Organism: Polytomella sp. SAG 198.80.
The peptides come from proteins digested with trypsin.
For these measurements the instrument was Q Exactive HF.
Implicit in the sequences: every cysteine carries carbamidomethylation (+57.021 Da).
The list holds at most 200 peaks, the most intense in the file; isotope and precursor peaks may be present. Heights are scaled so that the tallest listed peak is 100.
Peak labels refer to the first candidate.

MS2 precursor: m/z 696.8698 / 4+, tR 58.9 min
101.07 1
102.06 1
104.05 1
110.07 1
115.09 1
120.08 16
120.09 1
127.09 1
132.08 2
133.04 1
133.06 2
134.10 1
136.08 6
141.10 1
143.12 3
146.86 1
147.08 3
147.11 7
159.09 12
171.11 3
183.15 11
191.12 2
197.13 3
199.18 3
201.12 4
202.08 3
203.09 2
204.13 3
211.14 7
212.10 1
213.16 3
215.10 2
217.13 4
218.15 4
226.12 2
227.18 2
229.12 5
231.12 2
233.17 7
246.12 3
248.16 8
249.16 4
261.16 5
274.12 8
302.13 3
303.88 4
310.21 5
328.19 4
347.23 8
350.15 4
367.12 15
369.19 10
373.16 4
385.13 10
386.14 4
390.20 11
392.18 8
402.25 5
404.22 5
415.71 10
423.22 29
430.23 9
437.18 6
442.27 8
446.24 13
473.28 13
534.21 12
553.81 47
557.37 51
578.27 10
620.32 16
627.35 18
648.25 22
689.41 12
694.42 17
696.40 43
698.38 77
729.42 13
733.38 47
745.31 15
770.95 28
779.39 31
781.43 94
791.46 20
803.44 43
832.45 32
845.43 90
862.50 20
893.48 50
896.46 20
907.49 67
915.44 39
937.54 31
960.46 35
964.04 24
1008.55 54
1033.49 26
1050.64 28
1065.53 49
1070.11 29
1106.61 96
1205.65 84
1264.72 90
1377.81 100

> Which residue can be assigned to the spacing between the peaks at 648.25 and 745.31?
The separation is 97.06, consistent with proline (P) at residue mass 97.05.

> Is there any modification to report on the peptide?
No modification to report.

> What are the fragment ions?
110.07 (immonium H); 136.08 (immonium Y); 147.08 (a2); 147.11 (y1); 159.09 (immonium W); 248.16 (y2); 310.21 (PIV internal); 347.23 (y3); 392.18 (YLD internal); 437.18 (SWY internal); 534.21 (b6); 557.37 (y5); 648.25 (b7); 689.41 (y12 2+); 694.42 (y6); 745.31 (b8); 770.95 (y13 2+); 907.49 (y15 2+); 937.54 (y8); 964.04 (y16 2+); 1050.64 (y9); 1264.72 (y11); 1377.81 (y12)

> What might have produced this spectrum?
SSSSNANPIISWYLDVLDKHPIVTK
Conf.: 99%
Also possible: n/a

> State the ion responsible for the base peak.
That's y12 at m/z 1377.81, in other words the last 12 residues (LDVLDKHPIVTK), charge 1+.

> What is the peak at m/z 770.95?
The m/z 770.95 peak is y13 2+, meaning the last 13 residues (YLDVLDKHPIVTK), charge 2+.

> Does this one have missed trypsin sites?
Yes; the enzyme missed 1, after K19.

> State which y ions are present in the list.
y1, y2, y3, y5, y6, y8, y9, y11, y12, y13, y15 and y16.